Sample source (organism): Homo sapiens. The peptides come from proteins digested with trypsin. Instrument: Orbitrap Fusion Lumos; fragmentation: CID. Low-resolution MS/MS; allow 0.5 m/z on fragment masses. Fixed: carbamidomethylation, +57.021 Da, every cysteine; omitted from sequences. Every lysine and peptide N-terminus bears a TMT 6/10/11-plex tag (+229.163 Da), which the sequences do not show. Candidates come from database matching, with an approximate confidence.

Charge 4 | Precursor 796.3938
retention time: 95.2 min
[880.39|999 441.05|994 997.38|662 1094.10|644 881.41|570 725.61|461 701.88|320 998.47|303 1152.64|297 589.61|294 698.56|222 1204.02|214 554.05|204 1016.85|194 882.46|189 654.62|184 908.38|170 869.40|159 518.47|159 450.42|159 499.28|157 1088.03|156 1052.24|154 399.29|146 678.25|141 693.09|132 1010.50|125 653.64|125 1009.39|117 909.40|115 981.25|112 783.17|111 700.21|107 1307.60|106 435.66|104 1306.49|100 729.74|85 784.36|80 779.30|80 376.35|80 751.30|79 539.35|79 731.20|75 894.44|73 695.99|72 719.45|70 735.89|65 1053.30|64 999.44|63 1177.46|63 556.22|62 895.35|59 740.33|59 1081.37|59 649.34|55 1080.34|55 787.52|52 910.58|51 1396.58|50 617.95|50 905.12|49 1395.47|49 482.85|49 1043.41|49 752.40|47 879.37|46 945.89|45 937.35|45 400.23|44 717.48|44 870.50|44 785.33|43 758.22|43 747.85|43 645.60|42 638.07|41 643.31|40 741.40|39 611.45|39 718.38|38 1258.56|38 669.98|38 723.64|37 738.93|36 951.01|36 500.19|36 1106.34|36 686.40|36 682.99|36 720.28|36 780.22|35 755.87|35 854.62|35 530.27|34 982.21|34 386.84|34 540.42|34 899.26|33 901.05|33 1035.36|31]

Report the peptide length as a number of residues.
The peptide has 27 residues.

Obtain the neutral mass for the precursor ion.
3181.546 Da, from (m/z − 1.00728) × 4.

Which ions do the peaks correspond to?
ion	m/z
y2	539.35
y3	686.40
y4	783.17
y5	880.39
y5++	441.05
y6	1009.39
y16++	894.44
b6	869.40
b7	997.38
b11	1395.47
b18++	981.25
b19++	1016.85
b20++	1052.24
b3-H3PO4	530.27
b4-H3PO4	643.31
b5-H3PO4	700.21
y2 M+1	540.42
b6 M+1	870.50
y5 M+1	881.41
b7 M+1	998.47
b11 M+1	1396.58

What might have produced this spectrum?
1) CGT[Phospho]LGAQPDGEPAALAAAAAAEPPFYK (prob. 99%)